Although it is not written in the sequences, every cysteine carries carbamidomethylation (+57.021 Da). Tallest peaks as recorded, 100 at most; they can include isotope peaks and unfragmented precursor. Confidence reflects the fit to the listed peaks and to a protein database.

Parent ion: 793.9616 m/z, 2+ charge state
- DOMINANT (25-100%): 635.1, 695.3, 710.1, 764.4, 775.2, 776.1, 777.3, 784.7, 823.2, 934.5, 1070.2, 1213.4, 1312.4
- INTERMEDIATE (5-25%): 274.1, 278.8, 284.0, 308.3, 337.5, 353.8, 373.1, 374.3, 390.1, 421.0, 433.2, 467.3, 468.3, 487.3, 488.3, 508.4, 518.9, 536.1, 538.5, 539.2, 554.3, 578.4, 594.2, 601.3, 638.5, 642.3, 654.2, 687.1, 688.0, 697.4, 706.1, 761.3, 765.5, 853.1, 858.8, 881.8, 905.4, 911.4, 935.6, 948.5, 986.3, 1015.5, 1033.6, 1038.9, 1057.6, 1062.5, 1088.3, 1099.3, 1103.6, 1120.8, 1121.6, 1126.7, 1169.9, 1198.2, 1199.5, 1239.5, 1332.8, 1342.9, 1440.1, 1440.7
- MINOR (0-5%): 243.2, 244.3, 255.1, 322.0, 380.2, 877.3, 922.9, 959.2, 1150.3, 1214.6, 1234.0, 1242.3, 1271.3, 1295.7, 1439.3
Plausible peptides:
1. [+26.0157]-DIVISVGIYNLVQK - 0.90
Modifications: an acetaldehyde adduct on the N-terminus
Calculated monoisotopic mass: 1585.9079 Da
Share of listed intensity explained: 39%
Bond coverage: 11 of 13
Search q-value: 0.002
Residues whose order the peaks leave open: D1-I2, S5-V6
Fragment annotation: 255.1: b2, 353.8: b3, 467.3: b4, 487.3: y4, 536.1: b5-H2O, 601.3: y5, 635.1: b6-H2O, 710.1: b7, 764.4: y6, 765.5: y6 13C, 784.7: precursor-H2O++, 823.2: b8, 877.3: y7, 934.5: y8, 935.6: y8 13C, 986.3: b9, 1213.4: b11, 1214.6: b11 13C, 1312.4: b12, 1332.8: y12, 1440.7: b13

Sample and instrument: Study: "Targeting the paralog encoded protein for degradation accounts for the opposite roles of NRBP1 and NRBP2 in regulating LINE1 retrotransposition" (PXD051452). Sample species: Homo sapiens. Recorded for this sample: strain: MCF-7; material: cells; extract: immunoprecipitate, in-gel trypsin digest. Proteins were subjected to digestion with trypsin. MS2 resolution: low (0.5 m/z tolerance).